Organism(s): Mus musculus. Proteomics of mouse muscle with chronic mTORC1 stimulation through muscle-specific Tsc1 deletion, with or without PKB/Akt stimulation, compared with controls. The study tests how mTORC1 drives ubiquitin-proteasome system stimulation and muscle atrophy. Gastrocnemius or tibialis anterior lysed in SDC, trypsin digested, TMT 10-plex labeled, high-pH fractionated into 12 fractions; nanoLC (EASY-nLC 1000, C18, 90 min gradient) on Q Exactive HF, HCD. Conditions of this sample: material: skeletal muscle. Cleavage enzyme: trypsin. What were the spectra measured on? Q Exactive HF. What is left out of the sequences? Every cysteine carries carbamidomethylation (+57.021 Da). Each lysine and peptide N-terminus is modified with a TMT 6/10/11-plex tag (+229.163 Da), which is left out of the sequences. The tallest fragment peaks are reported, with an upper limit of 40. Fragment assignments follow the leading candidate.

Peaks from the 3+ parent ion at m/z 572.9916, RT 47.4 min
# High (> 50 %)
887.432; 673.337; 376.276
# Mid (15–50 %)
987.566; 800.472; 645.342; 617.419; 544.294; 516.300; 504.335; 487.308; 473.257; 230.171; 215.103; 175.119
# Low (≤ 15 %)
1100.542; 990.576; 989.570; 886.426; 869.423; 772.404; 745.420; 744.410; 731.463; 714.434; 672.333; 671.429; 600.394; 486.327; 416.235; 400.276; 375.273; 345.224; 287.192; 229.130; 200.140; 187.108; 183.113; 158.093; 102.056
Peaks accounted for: [(376.276, "y1"), (504.335, "y2"), (617.419, "y3"), (731.463, "y4"), (287.192, "b1"), (416.235, "b2"), (473.257, "b3"), (544.294, "b4"), (673.337, "b5"), (772.404, "b6"), (887.432, "b7"), (1100.542, "b9"), (486.327, "y2-18"), (487.308, "y2-17"), (600.394, "y3-17"), (714.434, "y4-17"), (869.423, "b7-18"), (516.300, "a4"), (645.342, "a5"), (744.410, "a6"), (187.108, "int(VD-28)"), (215.103, "int(VD)"), (102.056, "immonium E"), (230.171, "intact tag")]
Best hit: GEGAEVDVNLQK [secure]
Formula: C68[13C]8H127N17[15N]2O25 | Calculated monoisotopic mass: 1715.9460 Da | Precursor error: +4.1 ppm | Share of listed intensity explained: 80% | Bonds covered: 11 of 11 | From protein: AHNAK nucleoprotein (Ahnak, E9Q616) | Measured neutral mass: 1715.953 Da
Further peaks fit a co-eluting peptide: GLLSAEVAR [z=2] - y1 175.119, y3 345.224, b2 400.276, b5 671.429, y7 745.420, b6 800.472